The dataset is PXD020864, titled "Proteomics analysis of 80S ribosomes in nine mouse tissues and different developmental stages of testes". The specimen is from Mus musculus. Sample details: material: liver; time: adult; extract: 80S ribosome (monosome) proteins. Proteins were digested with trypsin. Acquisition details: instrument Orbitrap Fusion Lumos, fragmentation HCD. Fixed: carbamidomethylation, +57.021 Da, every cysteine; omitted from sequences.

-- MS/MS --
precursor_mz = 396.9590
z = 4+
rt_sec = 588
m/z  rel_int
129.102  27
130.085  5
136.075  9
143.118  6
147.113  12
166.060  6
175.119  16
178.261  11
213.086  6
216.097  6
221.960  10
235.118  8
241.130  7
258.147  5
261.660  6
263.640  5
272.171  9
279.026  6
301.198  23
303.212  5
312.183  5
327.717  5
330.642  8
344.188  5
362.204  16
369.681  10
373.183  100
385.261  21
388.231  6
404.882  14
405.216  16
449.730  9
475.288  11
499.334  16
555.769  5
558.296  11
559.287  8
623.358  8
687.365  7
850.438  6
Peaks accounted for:
147.11 y1 +K
362.20 y3 +SQ
475.29 y4 +I
687.37 y6 +PD
344.19 y6^2
850.44 y7 +Y
558.30 y9^2 +HK
404.88 y10^3 +P
373.18 b3 +TRD
449.73 b7^2
555.77 b9^2 +PD
129.10 y1-H2O
130.09 y1-NH3
258.15 y2-NH3
241.13 b2-NH3
213.09 internal-DP
216.10 internal-SQ
235.12 internal-PH
136.08 Imm-Y
405.22 y10^3 13C
What it could be:
1. TRDPHKYPDISQK [99%]
PTMs: none; Formula: C69H109N21O22; Monoisotopic mass: 1583.8056 Da; Precursor error: +0.8 ppm; Matched intensity: 60%; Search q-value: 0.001; Protein: Aldehyde oxidase 3 (Aox3, G3X982); Organism: Mus musculus; Neutral mass: 1583.807 Da; Order not shown by the fragments: T1-D3, H5-K6, P8-D9, S11-Q12